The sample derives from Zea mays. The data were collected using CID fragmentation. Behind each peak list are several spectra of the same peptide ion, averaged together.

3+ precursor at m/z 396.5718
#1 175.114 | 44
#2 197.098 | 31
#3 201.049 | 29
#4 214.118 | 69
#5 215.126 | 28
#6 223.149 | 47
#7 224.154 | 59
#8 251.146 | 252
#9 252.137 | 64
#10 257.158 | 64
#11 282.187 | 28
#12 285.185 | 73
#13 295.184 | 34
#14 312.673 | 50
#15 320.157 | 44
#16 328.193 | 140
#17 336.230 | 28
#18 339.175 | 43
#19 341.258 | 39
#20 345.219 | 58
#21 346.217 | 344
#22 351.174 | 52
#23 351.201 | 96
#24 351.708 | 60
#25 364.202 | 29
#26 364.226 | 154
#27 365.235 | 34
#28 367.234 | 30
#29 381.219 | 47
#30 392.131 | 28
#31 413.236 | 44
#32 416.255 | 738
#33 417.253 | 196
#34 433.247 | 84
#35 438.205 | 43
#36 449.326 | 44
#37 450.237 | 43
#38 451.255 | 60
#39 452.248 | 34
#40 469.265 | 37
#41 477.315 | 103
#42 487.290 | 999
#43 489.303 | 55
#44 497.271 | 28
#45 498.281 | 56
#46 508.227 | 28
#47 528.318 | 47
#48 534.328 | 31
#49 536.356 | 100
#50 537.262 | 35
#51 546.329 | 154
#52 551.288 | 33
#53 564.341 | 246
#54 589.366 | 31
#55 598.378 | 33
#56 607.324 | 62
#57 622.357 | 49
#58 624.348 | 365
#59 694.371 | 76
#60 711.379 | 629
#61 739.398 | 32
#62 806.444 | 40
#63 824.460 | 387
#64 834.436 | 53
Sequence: HLILSHAAAVR (confidence 99%)
Modified residues: none; Intensity explained: 79%; Order not shown by the fragments: H1-L2, A9-V10
Peak labels: y1 at 175.114, int AAA at 214.118, a2 at 223.149, b2 at 251.146, y2-NH3 at 257.158, y6++ at 312.673, y3-NH3 at 328.193, a3 at 336.230, y3 at 345.219, b3-H2O at 346.217, int HAAA at 351.174, b6++ at 351.201, b6++ 13C at 351.708, b3 at 364.226, b3 13C at 365.235, b8-H2O++ at 413.236, y4 at 416.255, y4 13C at 417.253, int ILSH at 451.255, b4 at 477.315, y5 at 487.290, b10-H2O++ at 498.281, b5-H2O at 546.329, b5 at 564.341, y6-NH3 at 607.324, y6 at 624.348, y7 at 711.379, y8-H2O at 806.444, y8 at 824.460